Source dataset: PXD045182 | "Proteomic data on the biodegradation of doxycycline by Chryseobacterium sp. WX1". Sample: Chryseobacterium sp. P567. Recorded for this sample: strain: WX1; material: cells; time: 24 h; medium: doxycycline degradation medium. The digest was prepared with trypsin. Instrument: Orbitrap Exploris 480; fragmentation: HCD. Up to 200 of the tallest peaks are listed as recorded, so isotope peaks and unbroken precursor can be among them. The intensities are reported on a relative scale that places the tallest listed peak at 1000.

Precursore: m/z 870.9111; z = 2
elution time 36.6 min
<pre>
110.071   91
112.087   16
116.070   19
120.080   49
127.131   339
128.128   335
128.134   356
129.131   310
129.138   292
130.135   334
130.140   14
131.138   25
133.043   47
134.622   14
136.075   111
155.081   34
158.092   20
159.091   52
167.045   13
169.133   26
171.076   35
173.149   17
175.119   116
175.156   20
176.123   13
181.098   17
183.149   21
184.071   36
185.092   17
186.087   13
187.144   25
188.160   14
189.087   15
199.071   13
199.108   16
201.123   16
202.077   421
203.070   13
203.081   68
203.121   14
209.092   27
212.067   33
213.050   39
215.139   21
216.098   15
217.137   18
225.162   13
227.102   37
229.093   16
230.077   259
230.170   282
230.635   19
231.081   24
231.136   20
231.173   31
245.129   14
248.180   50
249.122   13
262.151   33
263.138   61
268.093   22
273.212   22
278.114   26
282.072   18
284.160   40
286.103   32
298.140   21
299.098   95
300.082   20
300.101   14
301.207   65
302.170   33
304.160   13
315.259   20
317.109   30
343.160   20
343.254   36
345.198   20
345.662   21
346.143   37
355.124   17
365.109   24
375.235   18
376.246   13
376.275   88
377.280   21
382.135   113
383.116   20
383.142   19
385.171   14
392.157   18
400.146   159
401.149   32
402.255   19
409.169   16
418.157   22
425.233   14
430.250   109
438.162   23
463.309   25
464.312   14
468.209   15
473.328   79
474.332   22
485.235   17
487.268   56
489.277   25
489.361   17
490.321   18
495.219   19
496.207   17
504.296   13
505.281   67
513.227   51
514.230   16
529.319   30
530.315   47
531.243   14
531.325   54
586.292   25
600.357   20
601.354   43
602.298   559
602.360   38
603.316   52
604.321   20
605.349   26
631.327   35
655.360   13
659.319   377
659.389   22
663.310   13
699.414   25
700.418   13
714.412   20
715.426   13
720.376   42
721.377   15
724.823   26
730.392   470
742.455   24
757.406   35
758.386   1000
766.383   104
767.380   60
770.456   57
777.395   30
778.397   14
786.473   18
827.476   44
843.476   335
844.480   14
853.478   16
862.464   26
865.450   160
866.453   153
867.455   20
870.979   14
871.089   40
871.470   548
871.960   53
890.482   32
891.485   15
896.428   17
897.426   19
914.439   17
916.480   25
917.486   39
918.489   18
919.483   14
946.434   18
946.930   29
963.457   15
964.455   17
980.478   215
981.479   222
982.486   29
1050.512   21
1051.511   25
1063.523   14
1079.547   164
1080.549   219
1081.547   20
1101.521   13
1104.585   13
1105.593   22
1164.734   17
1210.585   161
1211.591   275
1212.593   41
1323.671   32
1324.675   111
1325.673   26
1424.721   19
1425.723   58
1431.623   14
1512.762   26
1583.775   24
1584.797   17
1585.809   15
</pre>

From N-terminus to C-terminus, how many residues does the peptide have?
15 residues.

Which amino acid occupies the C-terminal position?
R, arginine.

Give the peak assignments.
175.119 = y1 +R | 262.151 = y2 +S | 375.235 = y3 +L | 489.277 = y4 +N | 603.316 = y5 +N | 766.383 = y6 +Y | 865.450 = y7 +V | 980.478 = y8 +D | 1079.547 = y9 +V | 1210.585 = y10 +M | 1323.671 = y11 +L | 1424.721 = y12 +T | 230.077 = b2 +ND | 317.109 = b3 +S | 418.157 = b4 +T | 531.243 = b5 +L | 158.092 = y1-NH3 | 586.292 = y5-NH3 | 963.457 = y8-NH3 | 212.067 = b2-H2O | 213.050 = b2-NH3 | 299.098 = b3-H2O | 300.082 = b3-NH3 | 400.146 = b4-H2O | 513.227 = b5-H2O | 284.160 = internal-STL-H2O | 302.170 = internal-STL | 346.143 = internal-MVD | 392.157 = internal-YNN | 112.087 = R-NH3 immonium | 136.075 = Y immonium | 127.131 = reporter | 128.128 = reporter | 128.134 = reporter | 129.131 = reporter | 129.138 = reporter | 130.135 = reporter | 130.140 = reporter | 131.138 = reporter | 176.123 = y1 iso1 | 231.081 = b2 iso1 | 300.101 = b3-H2O iso1 | 401.149 = b4-H2O iso1 | 514.230 = b5-H2O iso1 | 604.321 = y5 iso1 | 767.380 = y6 iso1 | 866.453 = y7 iso1 | 867.455 = y7 iso2 | 964.455 = y8-NH3 iso1 | 981.479 = y8 iso1 | 982.486 = y8 iso2 | 1080.549 = y9 iso1 | 1081.547 = y9 iso2

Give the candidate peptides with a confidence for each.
{"NDSTLMVDVYNNLSR": "99%"}

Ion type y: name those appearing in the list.
y1, y2, y3, y4, y5, y6, y7, y8, y9, y10, y11 and y12.

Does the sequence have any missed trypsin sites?
No missed sites.

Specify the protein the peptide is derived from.
Cell division protein FtsX (EG352_22040, A0AAD0Z0A6, Chryseobacterium indologenes), residues 155 to 169; number of other genes with the same peptide: 3.

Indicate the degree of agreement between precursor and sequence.
theoretical_mz=870.9147; error=-4.1 ppm.